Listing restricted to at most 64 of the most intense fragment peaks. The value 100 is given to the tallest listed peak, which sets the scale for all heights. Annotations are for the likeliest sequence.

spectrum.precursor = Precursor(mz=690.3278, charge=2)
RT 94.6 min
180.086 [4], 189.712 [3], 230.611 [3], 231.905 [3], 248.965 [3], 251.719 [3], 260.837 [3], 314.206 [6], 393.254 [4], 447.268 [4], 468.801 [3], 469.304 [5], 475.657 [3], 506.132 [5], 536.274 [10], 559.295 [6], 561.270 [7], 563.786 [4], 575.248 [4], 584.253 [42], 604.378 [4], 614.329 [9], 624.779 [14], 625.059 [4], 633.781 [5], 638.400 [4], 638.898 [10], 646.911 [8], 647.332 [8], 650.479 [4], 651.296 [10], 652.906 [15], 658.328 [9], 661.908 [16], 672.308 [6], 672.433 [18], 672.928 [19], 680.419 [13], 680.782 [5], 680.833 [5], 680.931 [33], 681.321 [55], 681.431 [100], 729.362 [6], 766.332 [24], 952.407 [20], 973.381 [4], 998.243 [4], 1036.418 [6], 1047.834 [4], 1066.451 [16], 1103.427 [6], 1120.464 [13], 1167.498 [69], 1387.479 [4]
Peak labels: 1167.50 y9, 681.32 parent-H2O++, 584.25 y9++, 766.33 y6, 952.41 y7, 1066.45 y8, 624.78 b10++, 1120.46 b9, 536.27 y4, 651.30 y5, 614.33 b5, 658.33 parent-CH4SO++, 314.21 b3, 729.36 b6, 1103.43 b9-NH3, 633.78 y10++, 575.25 y9-H2O++
Likeliest peptide: IVTNWDDM[Oxidation]EKI (99%)
Mods: oxidation on M8
Elemental formula: C60H94N14O21S
Precursor mass error: -2.0 ppm
Matched intensity: 47%
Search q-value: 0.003

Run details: Sample origin: Homo sapiens. Conditions of this sample: material: peripheral blood mononuclear cells; clinical group: acute myeloid leukemia; extract: HLA-bound peptides (immunoprecipitation). Prep note: protease digestion skipped. Peptide fragmentation: CID.